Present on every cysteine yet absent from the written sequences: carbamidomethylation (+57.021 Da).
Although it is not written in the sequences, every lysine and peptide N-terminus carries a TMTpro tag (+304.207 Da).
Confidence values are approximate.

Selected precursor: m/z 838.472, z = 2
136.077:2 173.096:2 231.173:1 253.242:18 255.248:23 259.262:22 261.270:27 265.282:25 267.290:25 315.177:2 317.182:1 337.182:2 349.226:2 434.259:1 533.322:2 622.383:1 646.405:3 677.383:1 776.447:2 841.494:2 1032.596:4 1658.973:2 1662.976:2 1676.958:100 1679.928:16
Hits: {"TAEAVQGLLEQGR": "uncertain"}
Neutral mass: 1674.929 Da
Assignments: 677.383 b4 | 776.447 b5

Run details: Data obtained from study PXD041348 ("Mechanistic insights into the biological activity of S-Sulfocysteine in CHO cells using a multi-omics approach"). In terms of species, the sample is from Cricetulus griseus. The protease used was trypsin. Instrument: timsTOF Pro.